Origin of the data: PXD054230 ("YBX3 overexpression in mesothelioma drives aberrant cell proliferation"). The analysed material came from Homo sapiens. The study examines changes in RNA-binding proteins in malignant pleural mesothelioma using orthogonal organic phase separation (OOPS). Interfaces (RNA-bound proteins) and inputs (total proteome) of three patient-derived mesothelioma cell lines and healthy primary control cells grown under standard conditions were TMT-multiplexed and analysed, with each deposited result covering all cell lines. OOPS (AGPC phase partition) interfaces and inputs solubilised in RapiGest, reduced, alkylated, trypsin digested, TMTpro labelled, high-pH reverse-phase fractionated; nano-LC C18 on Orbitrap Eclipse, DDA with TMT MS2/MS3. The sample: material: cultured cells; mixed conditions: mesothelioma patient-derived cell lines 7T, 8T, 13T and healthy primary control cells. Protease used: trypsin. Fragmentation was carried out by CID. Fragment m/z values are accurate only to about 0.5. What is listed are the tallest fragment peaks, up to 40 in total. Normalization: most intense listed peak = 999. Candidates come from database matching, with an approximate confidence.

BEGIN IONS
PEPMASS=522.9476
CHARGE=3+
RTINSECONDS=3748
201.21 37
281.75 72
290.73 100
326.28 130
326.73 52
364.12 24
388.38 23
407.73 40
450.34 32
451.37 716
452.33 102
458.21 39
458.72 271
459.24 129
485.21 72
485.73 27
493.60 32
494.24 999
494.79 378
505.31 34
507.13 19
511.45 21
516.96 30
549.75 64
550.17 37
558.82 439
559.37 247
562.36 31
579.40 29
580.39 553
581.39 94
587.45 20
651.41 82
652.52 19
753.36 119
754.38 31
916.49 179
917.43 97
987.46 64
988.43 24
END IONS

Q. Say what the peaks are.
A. 451.37 [y(1)] | 580.39 [y(2)] | 290.73 [y(2)++] | 651.41 [y(3)] | 326.28 [y(3)++] | 407.73 [y(4)++] | 753.36 [b(4)] | 916.49 [b(5)] | 458.72 [b(5)++] | 987.46 [b(6)] | 494.24 [b(6)++] | 562.36 [y(2)-H2O] | 581.39 [y(2) isotope] | 652.52 [y(3) isotope] | 754.38 [b(4) isotope] | 917.43 [b(5) isotope] | 988.43 [b(6) isotope]

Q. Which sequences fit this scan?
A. (tmtpro)-FDADYAEK(tmtpro)
Certainty: 99%

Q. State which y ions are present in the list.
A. y1, y2, y3 and y4.